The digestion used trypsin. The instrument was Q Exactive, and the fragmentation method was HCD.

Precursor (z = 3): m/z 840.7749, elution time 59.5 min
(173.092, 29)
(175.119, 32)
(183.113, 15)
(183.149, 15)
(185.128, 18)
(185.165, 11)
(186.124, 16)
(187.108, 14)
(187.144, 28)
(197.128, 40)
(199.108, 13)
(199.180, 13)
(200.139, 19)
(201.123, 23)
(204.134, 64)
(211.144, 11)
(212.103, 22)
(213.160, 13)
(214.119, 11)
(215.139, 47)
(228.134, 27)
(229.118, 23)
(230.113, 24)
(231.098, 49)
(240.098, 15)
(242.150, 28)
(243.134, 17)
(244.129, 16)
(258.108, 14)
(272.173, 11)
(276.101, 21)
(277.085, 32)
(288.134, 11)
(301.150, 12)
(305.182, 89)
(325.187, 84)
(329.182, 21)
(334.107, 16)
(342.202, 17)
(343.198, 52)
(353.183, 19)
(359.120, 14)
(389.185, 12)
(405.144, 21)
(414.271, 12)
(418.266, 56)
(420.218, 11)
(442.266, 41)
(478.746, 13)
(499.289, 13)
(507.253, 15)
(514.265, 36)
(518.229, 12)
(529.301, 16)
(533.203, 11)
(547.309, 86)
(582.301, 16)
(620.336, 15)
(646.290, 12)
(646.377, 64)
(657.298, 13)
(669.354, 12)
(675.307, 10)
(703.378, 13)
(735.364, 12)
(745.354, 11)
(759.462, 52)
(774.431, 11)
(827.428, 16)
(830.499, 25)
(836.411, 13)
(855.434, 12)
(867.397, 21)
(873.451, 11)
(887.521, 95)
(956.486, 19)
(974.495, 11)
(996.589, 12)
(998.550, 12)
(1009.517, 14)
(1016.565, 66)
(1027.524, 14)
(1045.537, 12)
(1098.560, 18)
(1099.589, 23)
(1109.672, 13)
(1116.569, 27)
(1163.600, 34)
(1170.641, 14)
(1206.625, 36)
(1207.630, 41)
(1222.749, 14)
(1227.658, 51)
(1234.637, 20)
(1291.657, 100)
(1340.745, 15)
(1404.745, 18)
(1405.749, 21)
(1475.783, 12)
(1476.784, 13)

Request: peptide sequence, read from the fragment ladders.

Precursor: m/z 840.7749; charge: 3+; neutral mass: 2519.303 Da.

Reading the y ions from the C-terminus, with water plus a proton (19.018) as the start:
y2 204.134: +185.116 = a gap that may be G + K (this step gives no order)
y3 305.182: +101.048 = T
y4 418.266: +113.084 = L/I
y5 547.309: +129.043 = E
y6 646.377: +99.068 = V
y7 759.462: +113.085 = L/I
y8 830.499: +71.037 = A
y9 887.521: +57.022 = G
y10 1016.565: +129.044 = E
y11 1163.600: +147.035 = M(+15.99)
y12 1234.637: +71.037 = A
y13 1291.657: +57.020 = G
y14 1404.745: +113.088 = L/I
y15 1475.783: +71.038 = A
From the final y ion to the full peptide (MH+): 1044.53 = residues left unassigned

The b series goes from the N-terminus, and its starting value is a proton (1.007):
b2 215.139: +214.132 = a gap that may be L/I + T (this step gives no order)
b3 343.198: +128.059 = Q
b4 442.266: +99.068 = V
b5 499.289: +57.023 = G
b 873.451: +374.162 = residues left unassigned
b 974.495: +101.044 = T
b 1045.537: +71.042 = A
b 1116.569: +71.032 = A

These steps get as far as (214.132 Da)QVG(374.162 Da)TAALGAM(ox)EGALVELT(185.116 Da), leaving the gaps open. L is written for L/I.

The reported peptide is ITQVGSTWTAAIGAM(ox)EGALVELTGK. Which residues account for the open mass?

214.132 Da is IT, whose residues add up to 214.132.
374.162 Da is STW, whose residues add up to 374.159.
185.116 Da is GK, whose residues add up to 185.116.
The peptide's calculated mass is 2519.294 Da.

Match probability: 99%
Marked peaks:
m/z 1291.657: y13
m/z 887.521: y9
m/z 305.182: y3
m/z 547.309: y5
m/z 325.187: b3-H2O
m/z 1016.565: y10
m/z 204.134: y2
m/z 646.377: y6
m/z 418.266: y4
m/z 759.462: y7
m/z 343.198: b3
m/z 1227.658: y13-CH4SO
m/z 215.139: b2
m/z 442.266: b4
m/z 197.128: b2-H2O
m/z 1163.600: y11
m/z 277.085: internal M(ox)E
m/z 173.092: internal TA
m/z 187.144: a2
m/z 242.150: internal AIG
m/z 228.134: internal QV
m/z 1116.569: b11
m/z 830.499: y8
m/z 230.113: internal TQ
m/z 229.118: internal VE
m/z 201.123: y4-NH3²⁺
m/z 212.103: internal TQ-H2O
m/z 1405.749: y14 13C
m/z 276.101: internal GAM(ox)
m/z 329.182: internal TQV
m/z 405.144: internal GAM(ox)E
m/z 1234.637: y12
m/z 200.139: internal QV-CO
m/z 956.486: b9-H2O
m/z 185.128: internal AI
m/z 1404.745: y14
m/z 1098.560: b11-H2O
m/z 342.202: internal LVE
m/z 243.134: internal EL
m/z 244.129: internal VGS
m/z 334.107: internal M(ox)EG
m/z 529.301: y5-H2O
m/z 582.301: y11²⁺
m/z 186.124: y2-H2O
m/z 240.098: internal EGA-H2O
m/z 1340.745: y14-CH4SO
m/z 1027.524: b10-H2O
m/z 258.108: internal EGA
m/z 1170.641: y12-CH4SO
m/z 187.108: y2-NH3
m/z 499.289: b5
m/z 213.160: internal LV
m/z 1476.784: y15 13C
m/z 998.550: y10-H2O
m/z 1475.783: y15
m/z 669.354: b7-H2O
m/z 1045.537: b10
m/z 414.271: a4
m/z 855.434: b8-H2O
m/z 389.185: internal TWT
m/z 974.495: b9
m/z 873.451: b8
m/z 185.165: internal LV-CO
m/z 288.134: internal TW